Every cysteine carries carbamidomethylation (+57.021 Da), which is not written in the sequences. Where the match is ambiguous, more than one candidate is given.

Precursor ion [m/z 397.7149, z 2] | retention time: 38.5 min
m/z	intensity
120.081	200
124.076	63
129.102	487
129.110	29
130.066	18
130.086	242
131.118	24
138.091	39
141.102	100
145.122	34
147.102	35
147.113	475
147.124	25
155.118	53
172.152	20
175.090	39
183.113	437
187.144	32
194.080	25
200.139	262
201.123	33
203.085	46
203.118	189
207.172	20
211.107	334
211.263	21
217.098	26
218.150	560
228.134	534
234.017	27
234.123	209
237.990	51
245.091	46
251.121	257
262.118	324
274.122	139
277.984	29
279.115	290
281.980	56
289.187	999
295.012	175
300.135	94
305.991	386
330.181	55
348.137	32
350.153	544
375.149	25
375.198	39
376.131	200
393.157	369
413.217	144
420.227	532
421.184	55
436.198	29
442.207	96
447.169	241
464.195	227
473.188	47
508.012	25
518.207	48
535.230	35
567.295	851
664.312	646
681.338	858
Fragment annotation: 147.113 is y1, 218.150 is y2, 289.187 is y3, 420.227 is y4, 567.295 is y5, 681.338 is y6, 228.134 is b2, 375.198 is b3, 129.102 is y1-H2O, 130.086 is y1-NH3, 201.123 is y2-NH3, 664.312 is y6-NH3, 211.107 is b2-NH3, 200.139 is a2, 175.090 is internal MA-CO, 203.085 is internal MA, 234.123 is internal NF-CO, 251.121 is internal FM-CO, 262.118 is internal NF, 274.122 is internal MAA, 279.115 is internal FM, 350.153 is internal FMA, 393.157 is internal NFM, 464.195 is internal NFMA, 120.081 is imm(F)
Matches:
* INFMAAK (prob. 0.99)
Modifications: none
Molecular formula: C36H59N9O9S
Explained intensity: 75%
Bonds covered: 6 of 6
Source protein: Insulin-degrading enzyme (IDE, P14735)
Precursor neutral mass: 793.415 Da

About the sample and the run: The biological source of the sample is Homo sapiens. Peptide fragmentation: HCD.